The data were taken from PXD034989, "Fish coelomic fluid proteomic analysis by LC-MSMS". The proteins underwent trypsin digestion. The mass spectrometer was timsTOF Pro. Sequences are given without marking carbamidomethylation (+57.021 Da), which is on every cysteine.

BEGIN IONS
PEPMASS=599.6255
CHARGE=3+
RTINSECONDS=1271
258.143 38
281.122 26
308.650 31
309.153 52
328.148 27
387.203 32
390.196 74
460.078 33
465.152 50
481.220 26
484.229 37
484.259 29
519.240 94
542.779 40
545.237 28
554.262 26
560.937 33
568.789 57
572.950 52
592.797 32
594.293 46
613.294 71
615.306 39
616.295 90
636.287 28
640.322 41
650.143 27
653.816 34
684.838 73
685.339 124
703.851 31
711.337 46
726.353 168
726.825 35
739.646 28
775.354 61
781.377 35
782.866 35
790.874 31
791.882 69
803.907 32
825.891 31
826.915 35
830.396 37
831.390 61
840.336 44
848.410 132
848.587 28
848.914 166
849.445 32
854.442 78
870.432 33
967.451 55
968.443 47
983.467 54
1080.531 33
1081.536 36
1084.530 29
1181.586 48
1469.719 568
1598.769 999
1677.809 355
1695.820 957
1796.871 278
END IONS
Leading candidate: TPETERPAGELPENEK
Reliability: confident
Not ruled out: -
Precursor mass error: -2.3 ppm
Explained intensity: 69%
Observed mass: 1795.855 Da
Residues the ladder does not order: E5-L11, N14-E15
Fragment matches: 258.143 -> y2-H2O | 308.650 -> y5++ | 328.148 -> b3 | 390.196 -> y3 | 519.240 -> y4 | 613.294 -> int PETER | 616.295 -> y5 | 684.838 -> y12++ | 726.353 -> y13-H2O++ | 790.874 -> y14-H2O++ | 825.891 -> b15++ | 848.410 -> y15++ | 848.914 -> y15++ M+1 | 1181.586 -> b11 | 1469.719 -> y13 | 1598.769 -> y14 | 1677.809 -> y15-H2O | 1695.820 -> y15 | 1796.871 -> precursor